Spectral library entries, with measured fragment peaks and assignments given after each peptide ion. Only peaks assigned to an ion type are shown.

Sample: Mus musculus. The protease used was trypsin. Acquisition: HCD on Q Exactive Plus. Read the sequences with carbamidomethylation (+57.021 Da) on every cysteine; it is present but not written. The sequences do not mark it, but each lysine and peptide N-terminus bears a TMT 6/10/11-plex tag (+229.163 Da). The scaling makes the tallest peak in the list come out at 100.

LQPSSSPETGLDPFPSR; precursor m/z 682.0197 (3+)
120.080: 5.7 <immonium F>
157.096: 5.1 <internal PS-CO>
175.118: 14.7 <y1+>
185.091: 8.1 <internal PS>
199.107: 12.3 <internal PE-CO>
227.101: 18.6 <internal PE>
230.169: 24.0 <whole tag>
245.126: 4.9 <y2-NH3+>
302.165: 3.7 <y5++>
310.138: 6.9 <internal PET-H2O>
315.258: 6.0 <a1+>
328.149: 4.8 <internal PET>
342.176: 15.6 <y3-NH3+>
343.253: 19.8 <b1+>
359.202: 17.4 <y3+>
443.316: 4.8 <a2+>
471.310: 49.6 <b2+>
506.270: 4.5 <y4+>
603.322: 100.0 <y5+>
655.394: 8.7 <b4+>
714.431: 4.4 <a5+>
718.347: 5.2 <y6+>
724.415: 6.5 <b5-H2O+>
742.425: 11.8 <b5+>
801.463: 8.6 <a6+>
811.447: 9.1 <b6-H2O+>
829.457: 19.3 <b6+>
888.453: 5.3 <y8+>
989.500: 5.8 <y9+>
Conf.: very high

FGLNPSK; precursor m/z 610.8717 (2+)
230.169: 100.0 <whole tag>
349.242: 14.6 <a1+>
376.274: 25.8 <y1+>
377.237: 24.9 <b1+>
406.264: 1.6 <a2+>
434.259: 29.0 <b2+>
463.305: 6.8 <y2+>
519.348: 12.4 <a3+>
542.348: 1.8 <y3-H2O+>
547.342: 23.3 <b3+>
560.359: 62.4 <y3+>
602.359: 9.1 <p-NH3++>
633.389: 8.8 <a4+>
657.375: 3.2 <y4-NH3+>
661.385: 43.7 <b4+>
674.401: 19.5 <y4+>
758.435: 1.7 <b5+>
787.483: 3.7 <y5+>
844.506: 16.2 <y6+>
Conf.: very high

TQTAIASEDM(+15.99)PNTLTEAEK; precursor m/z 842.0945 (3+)
184.107: 12.3 <internal PN-CO>
212.102: 49.1 <internal PN>
216.097: 11.3 <internal NT>
217.081: 11.6 <internal SE>
230.169: 73.5 <whole tag>
263.068: 12.3 <internal DM(+15.99)>
295.138: 51.8 <internal PNT-H2O>
313.149: 47.2 <internal PNT>
331.216: 10.7 <b1+>
332.107: 24.0 <internal SED>
376.274: 83.5 <y1+>
403.144: 12.2 <internal ASED>
459.274: 19.7 <b2+>
505.316: 51.6 <y2+>
560.321: 24.6 <b3+>
576.352: 79.7 <y3+>
603.363: 11.0 <a4+>
607.828: 8.5 <y9-NH3++>
631.358: 96.2 <b4+>
687.383: 8.8 <y4-H2O+>
705.394: 51.4 <y4+>
716.447: 11.8 <a5+>
744.441: 92.2 <b5+>
806.441: 100.0 <y5+>
815.479: 58.5 <b6+>
820.761: 14.9 <p-CH4SO+++>
902.509: 20.3 <b7+>
919.523: 28.1 <y6+>
1020.572: 18.4 <y7+>
1031.549: 14.1 <b8+>
1146.578: 63.9 <b9+>
1229.615: 16.7 <b10-CH4SO+>
1231.666: 22.5 <y9+>
1293.613: 27.9 <b10+>
Conf.: very high

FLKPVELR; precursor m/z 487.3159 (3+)
120.081: 31.8 <immonium F>
158.092: 15.5 <y1-NH3+>
175.118: 60.1 <y1+>
230.169: 100.0 <whole tag>
271.176: 9.0 <y2-NH3+>
288.202: 74.6 <y2+>
326.169: 6.7 <internal PVE>
349.243: 8.0 <a1+>
377.237: 10.3 <b1+>
424.292: 40.5 <b3++>
490.320: 8.3 <b2+>
522.353: 19.3 <b5++>
586.874: 50.0 <b6++>
613.364: 13.3 <y5+>
Conf.: very high

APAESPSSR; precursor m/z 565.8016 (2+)
112.087: 7.8 <immonium R-NH3>
158.092: 11.8 <y1-NH3+>
169.097: 6.6 <internal PA>
175.119: 39.0 <y1+>
185.092: 7.1 <internal SP>
230.170: 100.0 <whole tag>
245.124: 7.3 <y2-NH3+>
273.212: 44.5 <a1+>
298.139: 6.5 <internal PAE>
301.207: 59.4 <b1+>
429.208: 16.5 <y4-NH3+>
446.234: 10.8 <y4+>
469.297: 6.2 <b3+>
533.266: 29.5 <y5+>
556.795: 8.1 <p-H2O++>
598.339: 30.8 <b4+>
667.359: 5.5 <b5-H2O+>
685.370: 20.0 <b5+>
733.345: 6.7 <y7+>
830.397: 49.5 <y8+>
Conf.: very high

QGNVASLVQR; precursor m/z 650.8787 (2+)
158.092: 17.2 <y1-NH3+>
175.118: 83.1 <y1+>
230.169: 100.0 <whole tag>
286.150: 21.9 <y2-NH3+>
330.233: 22.9 <a1+>
358.227: 30.2 <b1+>
385.216: 15.6 <y3-NH3+>
415.248: 14.1 <b2+>
529.291: 22.8 <b3+>
628.359: 19.9 <b4+>
699.393: 14.6 <b5+>
768.414: 10.9 <b6-H2O+>
786.427: 26.2 <b6+>
899.515: 11.3 <b7+>
943.526: 11.1 <y9+>
Conf.: very high